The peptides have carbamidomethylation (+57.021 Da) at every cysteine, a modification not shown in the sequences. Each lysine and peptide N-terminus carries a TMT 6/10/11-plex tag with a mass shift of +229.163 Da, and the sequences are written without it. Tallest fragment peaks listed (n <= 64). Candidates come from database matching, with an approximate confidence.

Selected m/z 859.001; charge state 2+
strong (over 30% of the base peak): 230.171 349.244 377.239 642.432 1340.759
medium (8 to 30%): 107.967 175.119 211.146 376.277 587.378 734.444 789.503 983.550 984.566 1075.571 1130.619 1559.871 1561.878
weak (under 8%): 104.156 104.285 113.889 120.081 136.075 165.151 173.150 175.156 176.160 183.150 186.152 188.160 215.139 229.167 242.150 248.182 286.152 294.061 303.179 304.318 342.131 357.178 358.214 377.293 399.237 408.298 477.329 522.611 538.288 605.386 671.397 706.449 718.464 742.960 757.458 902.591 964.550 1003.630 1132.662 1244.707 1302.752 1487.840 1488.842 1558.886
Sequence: FPLFPEDILLQR
Probability: 0.99
Modified residues: only the fixed ones
Monoisotopic mass: 1715.9813 Da
Intensity explained: 71%
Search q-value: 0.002
From protein: Kelch-like protein 36 (Klhl36, Q66HD2)
Residues: 236-247
Taxon: Rattus norvegicus
Neutral mass: 1715.987 Da
Peaks accounted for:
y1 +R 175.119
y2 +Q 303.179
y5 +ILL 642.432
y6 +D 757.458
y8 +PE 983.550
y9 +F 1130.619
y11 +PL 1340.759
b1 +F 377.239
b3 +PL 587.378
b4 +F 734.444
b7 +PED 1075.571
y2-NH3 286.152
y3-NH3 399.237
a1 349.244
a4 706.449
internal PL-CO 183.150
internal PL 211.146
internal LQ 242.150
internal PED 342.131
internal PLF 358.214
immonium F 120.081
cleaved tag 230.171

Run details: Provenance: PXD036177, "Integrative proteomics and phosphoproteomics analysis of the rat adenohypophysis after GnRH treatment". The sample is from Rattus norvegicus. Experimental condition: material: adenohypophysis; multiplexed conditions: negative control and GnRH (gonadorelin) treated. The sample was digested using trypsin. Note that the data were acquired on Q Exactive HF with HCD fragmentation.